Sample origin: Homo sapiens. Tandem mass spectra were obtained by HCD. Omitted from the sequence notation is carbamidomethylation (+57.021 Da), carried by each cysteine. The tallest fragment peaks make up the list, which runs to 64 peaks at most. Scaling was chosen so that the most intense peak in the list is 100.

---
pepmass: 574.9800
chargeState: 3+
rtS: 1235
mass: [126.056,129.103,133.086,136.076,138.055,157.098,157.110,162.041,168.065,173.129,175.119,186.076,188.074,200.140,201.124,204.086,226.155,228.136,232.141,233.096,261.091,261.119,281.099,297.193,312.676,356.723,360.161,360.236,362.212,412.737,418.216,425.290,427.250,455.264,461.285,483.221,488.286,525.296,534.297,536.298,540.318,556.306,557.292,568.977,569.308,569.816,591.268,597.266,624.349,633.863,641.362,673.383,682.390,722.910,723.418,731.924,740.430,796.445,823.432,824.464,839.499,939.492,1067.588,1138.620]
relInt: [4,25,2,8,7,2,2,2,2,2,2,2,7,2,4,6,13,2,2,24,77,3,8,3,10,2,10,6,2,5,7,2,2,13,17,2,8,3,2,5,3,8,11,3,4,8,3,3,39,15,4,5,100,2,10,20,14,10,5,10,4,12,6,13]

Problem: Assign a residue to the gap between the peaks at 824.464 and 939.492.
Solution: A gap of 115.028 fits aspartate (D), residue mass 115.027.

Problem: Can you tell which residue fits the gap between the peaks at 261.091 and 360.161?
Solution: The interval measures 99.070 and matches valine (V), residue mass 99.068.

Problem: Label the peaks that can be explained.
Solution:
y1 +R: 175.119
y2 +G: 232.141
y3 +K: 360.236
y4 +T: 461.285
y5 +Y: 624.349
y5++: 312.676
y6 +V: 723.418
y6++: 362.212
y7 +T: 824.464
y7++: 412.737
y8 +D: 939.492
y9 +K: 1067.588
y9++: 534.297
y10 +A: 1138.620
y10++: 569.816
y11++ +K: 633.863
y12++ +P: 682.390
y12+++: 455.264
y13++ +V: 731.924
y13+++: 488.286
y14++ +E: 796.445
b2 +ME: 261.091
b3 +V: 360.161
y1-H2O: 157.110
y9-H2O++: 525.296
y12-H2O++: 673.383
a2: 233.096
prec-H2O+++: 568.977
prec-NH3+++: 569.308
internal TV-CO: 173.129
internal KA: 200.140
internal TV: 201.124
internal PK: 226.155
internal PKA: 297.193
internal PKAK: 425.290
internal PKAKD: 540.318
internal PKAKDT: 641.362
imm Y: 136.076

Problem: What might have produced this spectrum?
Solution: {"MEVPKAKDTVYTKGR": 0.99}